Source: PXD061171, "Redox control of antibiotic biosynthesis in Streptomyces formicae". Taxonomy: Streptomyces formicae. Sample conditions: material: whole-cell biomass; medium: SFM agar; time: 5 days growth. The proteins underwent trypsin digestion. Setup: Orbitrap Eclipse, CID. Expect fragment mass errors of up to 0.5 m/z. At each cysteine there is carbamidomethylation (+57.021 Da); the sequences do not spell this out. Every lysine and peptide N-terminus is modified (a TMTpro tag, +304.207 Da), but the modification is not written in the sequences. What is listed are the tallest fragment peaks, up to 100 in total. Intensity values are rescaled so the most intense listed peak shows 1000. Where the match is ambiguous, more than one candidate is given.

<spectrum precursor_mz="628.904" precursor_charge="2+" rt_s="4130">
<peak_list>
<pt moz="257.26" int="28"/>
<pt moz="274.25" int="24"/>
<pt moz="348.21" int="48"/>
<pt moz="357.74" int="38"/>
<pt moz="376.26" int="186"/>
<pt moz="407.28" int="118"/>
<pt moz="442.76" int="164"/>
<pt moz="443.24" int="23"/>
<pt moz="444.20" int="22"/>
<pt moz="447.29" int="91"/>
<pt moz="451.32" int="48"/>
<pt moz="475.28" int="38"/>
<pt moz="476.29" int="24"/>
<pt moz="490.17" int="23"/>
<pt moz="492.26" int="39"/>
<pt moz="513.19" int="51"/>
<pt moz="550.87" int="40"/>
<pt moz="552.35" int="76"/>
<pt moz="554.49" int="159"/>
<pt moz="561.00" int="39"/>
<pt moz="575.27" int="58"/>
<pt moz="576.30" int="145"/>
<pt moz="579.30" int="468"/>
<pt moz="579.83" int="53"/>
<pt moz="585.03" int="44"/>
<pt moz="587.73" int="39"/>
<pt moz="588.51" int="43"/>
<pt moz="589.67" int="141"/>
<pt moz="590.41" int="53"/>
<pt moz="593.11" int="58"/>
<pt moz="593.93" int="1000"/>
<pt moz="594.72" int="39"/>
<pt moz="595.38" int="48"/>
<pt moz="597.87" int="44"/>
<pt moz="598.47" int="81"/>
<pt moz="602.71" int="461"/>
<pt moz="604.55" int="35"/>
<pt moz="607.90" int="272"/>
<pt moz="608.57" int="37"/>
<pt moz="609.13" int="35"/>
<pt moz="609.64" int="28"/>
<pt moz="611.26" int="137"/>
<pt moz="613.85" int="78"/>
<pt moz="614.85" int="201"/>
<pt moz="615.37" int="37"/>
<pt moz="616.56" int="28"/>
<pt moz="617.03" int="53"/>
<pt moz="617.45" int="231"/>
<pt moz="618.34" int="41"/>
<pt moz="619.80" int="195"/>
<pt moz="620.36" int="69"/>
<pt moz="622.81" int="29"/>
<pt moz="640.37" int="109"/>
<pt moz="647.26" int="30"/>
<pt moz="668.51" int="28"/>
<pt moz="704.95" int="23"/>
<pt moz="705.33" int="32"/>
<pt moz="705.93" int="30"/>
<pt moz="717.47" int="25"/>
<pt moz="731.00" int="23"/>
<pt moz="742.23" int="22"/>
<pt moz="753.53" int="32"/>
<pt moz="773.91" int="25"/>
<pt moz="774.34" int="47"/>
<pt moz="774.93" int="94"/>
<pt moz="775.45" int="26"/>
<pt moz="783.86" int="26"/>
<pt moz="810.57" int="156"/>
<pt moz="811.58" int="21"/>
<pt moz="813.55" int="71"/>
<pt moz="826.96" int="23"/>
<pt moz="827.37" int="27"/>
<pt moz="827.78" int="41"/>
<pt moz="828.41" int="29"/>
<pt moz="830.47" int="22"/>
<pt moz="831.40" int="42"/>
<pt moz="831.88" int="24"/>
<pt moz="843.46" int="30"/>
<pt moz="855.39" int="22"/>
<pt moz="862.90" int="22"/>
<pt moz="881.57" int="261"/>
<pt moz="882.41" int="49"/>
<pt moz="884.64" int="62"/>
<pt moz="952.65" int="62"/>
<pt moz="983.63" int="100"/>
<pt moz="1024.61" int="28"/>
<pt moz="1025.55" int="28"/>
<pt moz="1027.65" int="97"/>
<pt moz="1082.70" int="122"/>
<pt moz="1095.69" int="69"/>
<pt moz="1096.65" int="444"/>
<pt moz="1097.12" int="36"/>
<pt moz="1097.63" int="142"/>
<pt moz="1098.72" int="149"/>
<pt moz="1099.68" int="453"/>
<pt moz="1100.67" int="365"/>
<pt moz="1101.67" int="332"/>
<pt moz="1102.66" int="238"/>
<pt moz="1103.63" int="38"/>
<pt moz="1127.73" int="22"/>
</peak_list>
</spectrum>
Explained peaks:
- y2 +VR, 274.25
- y6, 640.37
- y7 +L, 753.53
- y8 +G, 810.57
- y9 +A, 881.57
- b1 +A, 376.26
- b2 +A, 447.29
- b4 +GL, 617.45
- b6 +PV, 813.55
- b7 +A, 884.64
- b8 +V, 983.63
- b9 +V, 1082.70
- a1, 348.21
- parent-H2O²⁺, 619.80
- b4 M+1, 618.34
- y8 M+1, 811.58
- y9 M+1, 882.41
Shortlist:
1. AAGLPVAVVR (confidence 90%)
Modifications: only the fixed ones; Molecular formula: C51[13C]7H102N14[15N]2O14; Calculated monoisotopic mass: 1255.7937 Da; Precursor neutral mass: 1255.793 Da; Order not shown by the fragments: P5-V6